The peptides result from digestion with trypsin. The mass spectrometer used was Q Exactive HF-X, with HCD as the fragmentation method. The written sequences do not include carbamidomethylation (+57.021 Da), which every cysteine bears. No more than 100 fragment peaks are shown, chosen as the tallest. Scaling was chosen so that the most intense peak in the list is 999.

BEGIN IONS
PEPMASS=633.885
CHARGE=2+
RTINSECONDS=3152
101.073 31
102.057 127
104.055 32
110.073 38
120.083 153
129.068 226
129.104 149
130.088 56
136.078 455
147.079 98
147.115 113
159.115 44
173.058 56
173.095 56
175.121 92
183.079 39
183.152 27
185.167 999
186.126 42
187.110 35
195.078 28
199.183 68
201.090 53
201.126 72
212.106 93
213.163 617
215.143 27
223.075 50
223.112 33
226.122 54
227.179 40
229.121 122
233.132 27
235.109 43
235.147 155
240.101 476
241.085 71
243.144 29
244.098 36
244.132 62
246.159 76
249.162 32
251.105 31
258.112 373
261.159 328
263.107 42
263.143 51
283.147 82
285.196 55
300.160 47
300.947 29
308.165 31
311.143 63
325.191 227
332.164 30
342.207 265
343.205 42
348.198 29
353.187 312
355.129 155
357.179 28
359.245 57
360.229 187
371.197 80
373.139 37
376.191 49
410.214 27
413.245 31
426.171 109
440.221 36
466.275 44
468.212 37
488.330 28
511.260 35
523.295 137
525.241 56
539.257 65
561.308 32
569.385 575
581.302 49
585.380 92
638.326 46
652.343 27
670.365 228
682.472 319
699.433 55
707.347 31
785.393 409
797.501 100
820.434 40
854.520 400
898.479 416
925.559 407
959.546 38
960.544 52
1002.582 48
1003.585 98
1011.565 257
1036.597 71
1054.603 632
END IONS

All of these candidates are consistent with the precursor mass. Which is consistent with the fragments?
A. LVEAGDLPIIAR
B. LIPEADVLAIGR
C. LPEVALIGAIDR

A
Matching b and y ions: 12 for A, 2 for B and 1 for C.

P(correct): 99%
Fragment ions:
- y1, 175.12
- y2, 246.16
- y3, 359.25
- y5, 569.39
- y6, 682.47
- y7, 797.50
- y8, 854.52
- y9, 925.56
- y10, 1054.60
- b2, 213.16
- b3, 342.21
- b4, 413.25
- y10-H2O, 1036.60
- a2, 185.17
- internal AGD, 244.10
- internal VEA, 300.16
- internal VEAG, 357.18
- internal EAGD, 373.14
- imm. E, 102.06
Looks chimeric with: EQILDFYVNK [z=2] - y1 147.12, b2 258.11, y2 261.16, y3 360.23, b3 371.20, y4 523.30, y5 670.37, y6 785.39, y7 898.48, y8 1011.57